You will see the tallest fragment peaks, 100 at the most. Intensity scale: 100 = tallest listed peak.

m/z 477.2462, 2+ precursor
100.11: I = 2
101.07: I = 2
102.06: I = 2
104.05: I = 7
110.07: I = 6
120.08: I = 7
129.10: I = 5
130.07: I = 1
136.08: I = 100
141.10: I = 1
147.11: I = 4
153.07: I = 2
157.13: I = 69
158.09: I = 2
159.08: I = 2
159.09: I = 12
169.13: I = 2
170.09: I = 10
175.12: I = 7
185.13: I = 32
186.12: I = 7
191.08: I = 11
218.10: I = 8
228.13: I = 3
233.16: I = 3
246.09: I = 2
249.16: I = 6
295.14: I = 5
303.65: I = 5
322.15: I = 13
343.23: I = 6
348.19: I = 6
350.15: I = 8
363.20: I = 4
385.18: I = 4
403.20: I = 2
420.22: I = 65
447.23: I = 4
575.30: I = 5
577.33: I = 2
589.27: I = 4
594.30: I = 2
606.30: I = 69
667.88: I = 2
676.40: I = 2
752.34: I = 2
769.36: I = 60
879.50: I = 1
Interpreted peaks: 175.12 -> y1, 363.20 -> y3, 420.22 -> y4, 606.30 -> y5, 303.65 -> y5²⁺, 769.36 -> y6, 385.18 -> y6²⁺, 185.13 -> b2, 348.19 -> b3, 158.09 -> y1-NH3, 403.20 -> y4-NH3, 589.27 -> y5-NH3, 295.14 -> y5-NH3²⁺, 752.34 -> y6-NH3, 157.13 -> a2, 159.08 -> GT internal, 322.15 -> YW-CO internal, 350.15 -> YW internal, 136.08 -> imm Y, 159.09 -> imm W
Top hit: ALYWGTSR
Posterior probability: 99%
Modifications: none; Precursor error: +1.2 ppm; Cleavages seen: 5 of 7; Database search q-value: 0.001; Source protein: Voltage-gated potassium channel subunit beta-3 (Kcnab3, P97382); Location: 68-75; Protein's organism: Mus musculus; Measured neutral mass: 952.478 Da

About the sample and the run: The sample was sourced from Mus musculus. Sample details: material: brain. The protease used was trypsin. Which instrument? Q Exactive.